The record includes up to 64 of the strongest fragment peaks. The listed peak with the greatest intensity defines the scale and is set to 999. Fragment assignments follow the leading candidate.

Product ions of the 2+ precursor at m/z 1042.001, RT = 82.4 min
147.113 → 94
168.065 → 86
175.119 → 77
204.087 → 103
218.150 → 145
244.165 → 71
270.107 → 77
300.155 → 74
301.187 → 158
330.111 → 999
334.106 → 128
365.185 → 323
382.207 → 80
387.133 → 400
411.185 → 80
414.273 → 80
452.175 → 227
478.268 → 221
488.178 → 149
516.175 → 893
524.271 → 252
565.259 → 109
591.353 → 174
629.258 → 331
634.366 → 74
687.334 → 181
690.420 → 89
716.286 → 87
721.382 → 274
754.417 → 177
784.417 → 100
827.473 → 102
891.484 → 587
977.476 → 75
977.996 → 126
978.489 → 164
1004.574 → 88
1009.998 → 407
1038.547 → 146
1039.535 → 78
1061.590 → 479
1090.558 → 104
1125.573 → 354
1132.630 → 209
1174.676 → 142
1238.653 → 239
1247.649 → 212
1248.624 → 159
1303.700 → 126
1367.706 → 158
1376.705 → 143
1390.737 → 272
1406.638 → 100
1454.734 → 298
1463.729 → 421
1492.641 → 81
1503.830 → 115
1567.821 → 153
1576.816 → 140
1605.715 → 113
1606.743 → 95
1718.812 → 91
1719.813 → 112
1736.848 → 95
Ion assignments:
147.113  y1
218.150  y2
300.155  internal GEL
301.187  y3-CH4SO
330.111  b3
334.106  internal M(ox)GE
365.185  y3
387.133  b4
414.273  y4-CH4SO
452.175  b5-CH4SO
478.268  y4
488.178  a5
516.175  b5
565.259  b6-CH4SO
591.353  y5
629.258  b6
690.420  y6-CH4SO
716.286  b7
754.417  y6
784.417  y13^2
827.473  y7-CH4SO
891.484  y7
977.476  y17-H2O^2
1009.998  precursor-CH4SO^2
1038.547  y8
1125.573  y9
1238.653  y10
1303.700  y11-CH4SO
1367.706  y11
1390.737  y12-CH4SO
1454.734  y12
1492.641  b13
1567.821  y13
1605.715  b14
1718.812  b15
1719.813  b15 13C
1736.848  y15-NH3
Possible identities:
1. (pyro)-QAM(ox)GELSELSFHYLIM(ox)AK	high
Mods: cyclisation to pyroglutamate on the N-terminus, oxidation on M3 and oxidation on M16; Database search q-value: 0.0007; Neutral mass: 2081.987 Da; Residues the ladder does not order: Q1-M3
Probably mixed in: AGAFC(cam)LSEDAGLGISSTASLR, charge 2, m/z 1042.01; its peaks: y1 175.119, y7 721.382, y10 1004.574, y11 1061.590, y12 1132.630, y13 1247.649, y14 1376.705, y15 1463.729, y16 1576.816

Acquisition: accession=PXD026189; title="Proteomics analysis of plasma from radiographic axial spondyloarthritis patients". Organism(s): Homo sapiens. The sample: material: depleted plasma; treatment: adalimumab; clinical group: axial spondyloarthritis, responder. Protein digestion was performed with trypsin. MS/MS acquired on Q Exactive HF.